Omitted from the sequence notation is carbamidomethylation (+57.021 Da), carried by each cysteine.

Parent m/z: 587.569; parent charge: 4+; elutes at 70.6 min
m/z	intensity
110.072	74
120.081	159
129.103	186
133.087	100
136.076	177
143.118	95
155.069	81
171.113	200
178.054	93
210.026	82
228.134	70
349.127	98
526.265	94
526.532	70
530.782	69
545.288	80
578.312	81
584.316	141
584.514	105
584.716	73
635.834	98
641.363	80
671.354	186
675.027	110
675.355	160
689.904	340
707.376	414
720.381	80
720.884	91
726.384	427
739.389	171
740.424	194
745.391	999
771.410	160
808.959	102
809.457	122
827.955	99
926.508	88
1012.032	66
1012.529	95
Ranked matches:
1. LGGPGDSFHTPPRSPLSWGLLR [0.90]
Elemental formula: C107H163N31O29
Theoretical neutral mass: 2346.2233 Da
Taxon: Homo sapiens
Residues whose order the peaks leave open: G5-F8, P11-R22
Peaks accounted for:
* 745.39 = y(21) 3+
* 726.38 = y(20) 3+
* 707.38 = y(19) 3+
* 689.90 = y(12) 2+
* 171.11 = b(2)
* 740.42 = y(13) 2+
* 675.36 = y(18) 3+ iso1
* 120.08 = imm F
* 809.46 = y(14) 2+ iso1
* 675.03 = y(18) 3+
* 808.96 = y(14) 2+
* 143.12 = a(2)
* 1012.53 = y(18) 2+ iso1
* 110.07 = imm H
* 228.13 = b(3)
* 530.78 = y(19) 4+
* 1012.03 = y(18) 2+

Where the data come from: This sample is of Homo sapiens origin. Digested with trypsin. Acquired on Orbitrap Exploris 480.